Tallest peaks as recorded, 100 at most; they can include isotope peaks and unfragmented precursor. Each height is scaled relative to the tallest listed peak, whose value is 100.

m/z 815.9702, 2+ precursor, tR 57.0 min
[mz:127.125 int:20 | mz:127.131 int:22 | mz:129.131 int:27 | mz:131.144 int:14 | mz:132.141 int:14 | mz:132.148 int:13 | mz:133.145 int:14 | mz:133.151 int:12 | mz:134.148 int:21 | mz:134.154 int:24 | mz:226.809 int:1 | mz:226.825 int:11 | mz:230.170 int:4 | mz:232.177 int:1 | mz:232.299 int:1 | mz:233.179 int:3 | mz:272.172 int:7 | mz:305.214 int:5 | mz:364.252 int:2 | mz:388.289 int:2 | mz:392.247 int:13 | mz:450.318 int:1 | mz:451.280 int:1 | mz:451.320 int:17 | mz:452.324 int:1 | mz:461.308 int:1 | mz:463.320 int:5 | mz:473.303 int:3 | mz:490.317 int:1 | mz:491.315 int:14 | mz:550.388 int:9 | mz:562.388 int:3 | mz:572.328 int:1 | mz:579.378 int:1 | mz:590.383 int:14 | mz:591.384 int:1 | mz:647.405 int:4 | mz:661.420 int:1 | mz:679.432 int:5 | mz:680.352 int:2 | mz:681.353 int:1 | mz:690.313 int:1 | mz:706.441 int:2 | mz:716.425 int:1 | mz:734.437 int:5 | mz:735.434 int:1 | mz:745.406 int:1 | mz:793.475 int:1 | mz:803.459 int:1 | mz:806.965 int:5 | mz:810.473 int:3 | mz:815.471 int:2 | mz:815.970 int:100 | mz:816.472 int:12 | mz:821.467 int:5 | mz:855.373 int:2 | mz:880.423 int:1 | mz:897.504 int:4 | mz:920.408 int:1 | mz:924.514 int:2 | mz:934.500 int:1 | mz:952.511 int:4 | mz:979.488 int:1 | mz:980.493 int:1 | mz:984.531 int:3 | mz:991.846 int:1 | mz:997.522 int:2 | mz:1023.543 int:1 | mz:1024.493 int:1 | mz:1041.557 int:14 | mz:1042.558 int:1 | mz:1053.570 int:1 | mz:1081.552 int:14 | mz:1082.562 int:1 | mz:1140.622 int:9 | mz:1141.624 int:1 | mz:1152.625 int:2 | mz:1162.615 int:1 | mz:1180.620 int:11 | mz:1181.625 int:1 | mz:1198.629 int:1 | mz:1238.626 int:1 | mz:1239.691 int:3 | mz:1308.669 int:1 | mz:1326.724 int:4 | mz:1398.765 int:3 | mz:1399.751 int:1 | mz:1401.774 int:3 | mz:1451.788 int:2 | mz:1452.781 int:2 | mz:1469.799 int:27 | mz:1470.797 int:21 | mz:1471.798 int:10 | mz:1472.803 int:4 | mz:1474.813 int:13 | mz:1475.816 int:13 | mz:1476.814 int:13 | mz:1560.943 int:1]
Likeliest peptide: [TMTpro]-SVVGSSMEVK[TMTpro]
P(correct): 0.99
PTMs: a TMTpro tag on the N-terminus and a TMTpro tag on K10; Molecular formula: C58[13C]14H125N13[15N]4O22S; Calculated monoisotopic mass: 1629.9257 Da; Share of listed intensity explained: 74%; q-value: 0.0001; Organism: Bdellovibrio bacteriovorus; Order not shown by the fragments: none
Ions assigned:
815.970,prec++
129.131,reporter
134.154,reporter
127.131,reporter
134.148,reporter
127.125,reporter
451.320,y1+
1081.552,b8+
131.144,reporter
133.145,reporter
132.141,reporter
590.383,b3+
491.315,b2+
1041.557,y7+
132.148,reporter
392.247,b1+
133.151,reporter
816.472,prec++ isotope
1180.620,b9+
550.388,y2+
1140.622,y8+
806.965,prec-H2O++
305.214,cleaved tag
679.432,y3+
734.437,b5+
821.467,b6+
463.320,a2+
952.511,b7+
897.504,y5+
647.405,b4+
1239.691,y9+
810.473,y4+
984.531,y6+
473.303,b2-H2O+
562.388,a3+
924.514,a7+
706.441,a5+
364.252,a1+
1152.625,a9+
793.475,a6+
803.459,b6-H2O+
934.500,b7-H2O+
661.420,y3-H2O+
1042.558,y7+ isotope
1082.562,b8+ isotope
1181.625,b9+ isotope
1023.543,y7-H2O+
735.434,b5+ isotope
452.324,y1+ isotope
1141.624,y8+ isotope
1162.615,b9-H2O+
591.384,b3+ isotope
716.425,b5-H2O+

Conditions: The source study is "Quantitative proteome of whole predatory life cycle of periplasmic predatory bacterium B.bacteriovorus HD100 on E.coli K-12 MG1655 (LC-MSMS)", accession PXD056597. Source species: Bdellovibrio bacteriovorus HD100. Recorded for this sample: strain: HD100 and K-12 MG1655; material: cell pellet; genotype: wild type; medium: Ca/HEPES buffer. Digestion protease: trypsin. Acquired on Orbitrap Fusion Lumos.